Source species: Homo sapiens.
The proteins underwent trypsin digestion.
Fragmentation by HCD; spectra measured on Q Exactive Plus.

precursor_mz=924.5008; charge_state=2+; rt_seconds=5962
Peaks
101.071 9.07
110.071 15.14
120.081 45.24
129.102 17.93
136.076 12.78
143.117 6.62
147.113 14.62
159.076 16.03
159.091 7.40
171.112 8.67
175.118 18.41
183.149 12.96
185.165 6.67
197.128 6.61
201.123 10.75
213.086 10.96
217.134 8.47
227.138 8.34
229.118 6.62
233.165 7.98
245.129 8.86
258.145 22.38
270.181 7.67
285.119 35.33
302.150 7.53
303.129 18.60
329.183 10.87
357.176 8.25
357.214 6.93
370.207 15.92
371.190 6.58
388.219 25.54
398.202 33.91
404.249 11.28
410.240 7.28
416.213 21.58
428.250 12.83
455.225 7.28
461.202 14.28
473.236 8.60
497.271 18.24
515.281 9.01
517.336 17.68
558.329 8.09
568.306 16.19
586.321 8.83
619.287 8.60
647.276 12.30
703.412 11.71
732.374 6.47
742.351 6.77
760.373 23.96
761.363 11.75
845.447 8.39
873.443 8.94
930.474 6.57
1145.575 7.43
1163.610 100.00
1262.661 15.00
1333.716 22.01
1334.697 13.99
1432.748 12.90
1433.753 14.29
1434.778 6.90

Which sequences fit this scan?
SASGIVAVPFSEWLLGSK 99%

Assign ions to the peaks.
ion	m/z
imm F	120.08
y1-H2O	129.10
int GI-CO	143.12
y1	147.11
b2	159.08
imm W	159.09
int GI	171.11
int VP	197.13
int PF-CO	217.13
int PF	245.13
int SGI	258.15
int GIV	270.18
b4-H2O	285.12
b4	303.13
int ASGI	329.18
int SGIV	357.21
a5	388.22
b5-H2O	398.20
y4	404.25
b5	416.21
int PFSE	461.20
b6-H2O	497.27
b6	515.28
y5	517.34
b7-H2O	568.31
b7	586.32
int PFSEW	647.28
y6	703.41
b12	1145.58
y10	1163.61
y11	1262.66
y12	1333.72